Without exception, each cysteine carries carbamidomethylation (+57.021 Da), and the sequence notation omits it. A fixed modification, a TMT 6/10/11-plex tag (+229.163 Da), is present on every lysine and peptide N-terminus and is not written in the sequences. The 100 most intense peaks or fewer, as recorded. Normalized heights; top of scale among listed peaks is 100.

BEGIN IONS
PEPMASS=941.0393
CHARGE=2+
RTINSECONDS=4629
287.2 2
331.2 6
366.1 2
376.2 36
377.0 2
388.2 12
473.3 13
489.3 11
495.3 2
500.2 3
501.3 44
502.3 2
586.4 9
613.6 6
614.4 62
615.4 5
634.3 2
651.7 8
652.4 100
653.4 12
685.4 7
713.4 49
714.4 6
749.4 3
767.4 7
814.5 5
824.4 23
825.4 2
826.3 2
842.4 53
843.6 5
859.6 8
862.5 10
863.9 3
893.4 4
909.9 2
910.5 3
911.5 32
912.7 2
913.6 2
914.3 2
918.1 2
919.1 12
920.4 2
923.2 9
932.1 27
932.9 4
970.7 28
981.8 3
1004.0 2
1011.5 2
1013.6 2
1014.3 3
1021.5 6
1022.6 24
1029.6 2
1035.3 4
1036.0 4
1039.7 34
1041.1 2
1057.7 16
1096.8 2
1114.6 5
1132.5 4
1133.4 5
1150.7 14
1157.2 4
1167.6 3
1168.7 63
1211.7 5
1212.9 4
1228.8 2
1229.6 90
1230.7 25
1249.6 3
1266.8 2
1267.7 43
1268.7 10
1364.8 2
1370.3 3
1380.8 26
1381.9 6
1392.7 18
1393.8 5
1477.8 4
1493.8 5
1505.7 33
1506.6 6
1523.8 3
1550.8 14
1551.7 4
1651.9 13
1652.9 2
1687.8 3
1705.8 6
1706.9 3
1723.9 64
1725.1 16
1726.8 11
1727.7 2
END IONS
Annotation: 376.2 y1 +K, 489.3 y2 +I, 652.4 y3 +Y, 767.4 y4 +D, 824.4 y5 +G, 911.5 y6 +S, 1039.7 y7 +Q, 1168.7 y8 +E, 1267.7 y9 +V, 1380.8 y10 +L, 1493.8 y11 +L, 1550.8 y12 +G, 331.2 b1 +T, 388.2 b2 +G, 501.3 b3 +L, 614.4 b4 +L, 713.4 b5 +V, 842.4 b6 +E, 970.7 b7 +Q, 1057.7 b8 +S, 1114.6 b9 +G, 1229.6 b10 +D, 1392.7 b11 +Y, 1505.7 b12 +I, 749.4 y4-H2O, 893.4 y6-H2O, 1021.5 y7-H2O, 1022.6 y7-NH3, 1249.6 y9-H2O, 1211.7 b10-H2O, 473.3 a3, 586.4 a4, 685.4 a5, 814.5 a6, 1029.6 a8, 1477.8 a12, 932.1 precursor-H2O^2, 377.0 y1+i, 502.3 b3+i, 615.4 b4+i, 653.4 y3+i, 714.4 b5+i, 825.4 y5+i, 843.6 b6+i, 912.7 y6+i, 1212.9 b10-H2O+i, 1230.7 b10+i, 1268.7 y9+i, 1381.9 y10+i, 1393.8 b11+i, 1506.6 b12+i, 1551.7 y12+i
Candidate sequences:
* TGLLVEQSGDYIK, 0.99
Mods: only the fixed ones | Molecular formula: C79[13C]8H143N17[15N]2O26 | Monoisotopic mass: 1880.0661 Da | Intensity explained: 79% | Cleavages seen: 12 of 12 | Protein match: Mucin-5B (MUC5B, Q9HC84) | Position in protein: 162-174 | Taxon: Homo sapiens | Observed mass: 1880.064 Da | Order not shown by the fragments: none

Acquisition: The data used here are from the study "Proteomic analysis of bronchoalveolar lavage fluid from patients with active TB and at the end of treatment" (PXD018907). This sample is of Homo sapiens origin. Exploratory study of the host proteome in bronchoalveolar lavage fluid supernatant from tuberculosis patients, comparing active pretreatment TB cases with clinically cured patients at the end of standard 6-month therapy (one of whom later relapsed). All ten patient samples were multiplexed in a single TMT 10-plex set and fractionated into 10 fractions before LC-MS. Recorded for this sample: material: bronchoalveolar lavage fluid supernatant; mixed groups: active TB pretreatment and end of treatment in one TMT set; extract: albumin and IgG depleted, C18 StageTip fractionated peptides; fraction: fraction 4. The digest was prepared with trypsin. The mass spectrometer used was Orbitrap Fusion Lumos, with CID as the fragmentation method. Fragment m/z values are accurate only to about 0.5.